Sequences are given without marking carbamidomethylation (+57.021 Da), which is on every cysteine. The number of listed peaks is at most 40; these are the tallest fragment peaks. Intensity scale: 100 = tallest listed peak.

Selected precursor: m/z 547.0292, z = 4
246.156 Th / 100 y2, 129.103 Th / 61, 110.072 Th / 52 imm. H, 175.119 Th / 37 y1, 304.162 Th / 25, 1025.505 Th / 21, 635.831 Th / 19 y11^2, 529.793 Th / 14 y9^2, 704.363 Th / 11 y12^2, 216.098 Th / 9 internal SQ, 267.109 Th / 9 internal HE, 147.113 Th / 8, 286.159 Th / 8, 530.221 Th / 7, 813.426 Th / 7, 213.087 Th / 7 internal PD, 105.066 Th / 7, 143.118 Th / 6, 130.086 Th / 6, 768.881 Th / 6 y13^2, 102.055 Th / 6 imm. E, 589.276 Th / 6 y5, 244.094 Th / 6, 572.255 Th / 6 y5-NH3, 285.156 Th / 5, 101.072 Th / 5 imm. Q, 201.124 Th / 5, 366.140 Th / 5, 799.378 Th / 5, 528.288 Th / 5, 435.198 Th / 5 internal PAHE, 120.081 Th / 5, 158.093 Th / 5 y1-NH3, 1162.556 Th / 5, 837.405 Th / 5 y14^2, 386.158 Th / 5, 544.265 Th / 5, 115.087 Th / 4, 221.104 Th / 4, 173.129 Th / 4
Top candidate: KSQPAHEHPDVLTRPMDAR
Confidence: 90%
Runners-up: none
Modifications: none | Monoisotopic mass: 2184.0858 Da | Backbone bonds with an ion: 8 of 18 | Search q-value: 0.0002 | From protein: RNA binding protein (NCU06684, V5ILH6) | Location: 223-241 | Neutral mass: 2184.088 Da | Residues the ladder does not order: K1-A5, P9-D10, V11-R14, P15-D17

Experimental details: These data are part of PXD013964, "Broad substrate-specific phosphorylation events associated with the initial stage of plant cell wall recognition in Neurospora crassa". Origin (species): Neurospora crassa. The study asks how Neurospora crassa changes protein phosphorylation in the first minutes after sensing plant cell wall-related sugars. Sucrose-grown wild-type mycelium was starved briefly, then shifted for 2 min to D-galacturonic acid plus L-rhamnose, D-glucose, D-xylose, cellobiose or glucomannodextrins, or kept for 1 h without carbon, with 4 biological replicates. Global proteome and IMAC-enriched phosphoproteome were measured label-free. Sample details: strain: FGSC 2489; genotype: wild type; medium: Vogel's salts, pre-grown on 2% sucrose; treatment: D-galacturonic acid + L-rhamnose; dose: 1 mM each; time: 2 minute. Digest: trypsin. Spectrometer: Q Exactive.